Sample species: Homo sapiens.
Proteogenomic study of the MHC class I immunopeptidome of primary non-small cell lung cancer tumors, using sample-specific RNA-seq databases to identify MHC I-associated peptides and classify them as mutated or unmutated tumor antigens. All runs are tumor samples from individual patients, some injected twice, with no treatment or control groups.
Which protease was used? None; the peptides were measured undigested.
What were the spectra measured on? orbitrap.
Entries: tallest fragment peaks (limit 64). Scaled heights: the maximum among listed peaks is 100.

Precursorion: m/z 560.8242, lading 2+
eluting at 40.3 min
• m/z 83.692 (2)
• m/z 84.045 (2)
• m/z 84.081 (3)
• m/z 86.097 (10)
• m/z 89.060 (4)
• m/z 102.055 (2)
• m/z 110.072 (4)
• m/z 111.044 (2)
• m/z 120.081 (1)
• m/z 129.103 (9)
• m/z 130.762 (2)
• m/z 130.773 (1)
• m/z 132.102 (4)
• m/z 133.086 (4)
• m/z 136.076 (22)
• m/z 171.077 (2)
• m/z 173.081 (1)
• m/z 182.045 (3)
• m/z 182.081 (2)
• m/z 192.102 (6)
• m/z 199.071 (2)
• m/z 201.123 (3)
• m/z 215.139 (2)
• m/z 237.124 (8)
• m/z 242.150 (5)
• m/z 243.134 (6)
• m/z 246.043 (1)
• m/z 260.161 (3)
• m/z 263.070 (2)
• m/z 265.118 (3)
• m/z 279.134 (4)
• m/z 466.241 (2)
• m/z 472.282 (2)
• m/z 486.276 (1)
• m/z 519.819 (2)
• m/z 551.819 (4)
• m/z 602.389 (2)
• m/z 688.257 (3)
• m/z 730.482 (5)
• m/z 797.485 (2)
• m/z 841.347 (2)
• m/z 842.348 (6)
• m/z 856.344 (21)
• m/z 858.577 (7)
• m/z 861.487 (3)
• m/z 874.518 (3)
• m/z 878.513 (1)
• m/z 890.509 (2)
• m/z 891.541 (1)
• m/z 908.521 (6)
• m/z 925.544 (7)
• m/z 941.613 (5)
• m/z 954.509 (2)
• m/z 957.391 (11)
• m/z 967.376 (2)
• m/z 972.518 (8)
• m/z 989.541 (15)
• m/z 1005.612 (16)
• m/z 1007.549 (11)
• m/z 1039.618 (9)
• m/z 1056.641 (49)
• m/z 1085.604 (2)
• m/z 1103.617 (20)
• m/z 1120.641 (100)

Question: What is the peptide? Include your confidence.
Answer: DM[+15.9949]KKKTLQL
Estimated probability: 99%
Alternatives: none in contention

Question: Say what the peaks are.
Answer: {"132.102": "y1", "260.161": "y2", "602.389": "y5", "730.482": "y6", "858.577": "y7", "1005.612": "y8", "263.070": "b2", "861.487": "b7", "989.541": "b8", "242.150": "y2-H2O", "243.134": "y2-NH3", "941.613": "y8-CH4SO", "199.071": "b2-CH4SO", "797.485": "b7-CH4SO", "925.544": "b8-CH4SO", "972.518": "b8-NH3", "486.276": "b8-H2O²⁺", "551.819": "p-H2O²⁺", "1120.641": "p", "84.045": "immonium Q-NH3", "84.081": "immonium K-NH3", "86.097": "immonium L/I"}

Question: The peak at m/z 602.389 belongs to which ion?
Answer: Ion y5 is the peak at m/z 602.389: the last 5 residues (KTLQL), charge 1+.

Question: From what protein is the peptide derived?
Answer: Dedicator of cytokinesis protein 8 (DOCK8, Q8NF50), residues 1951 to 1959.

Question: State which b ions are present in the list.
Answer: b2, b7 and b8.

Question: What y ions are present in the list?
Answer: y1, y2, y5, y6, y7 and y8.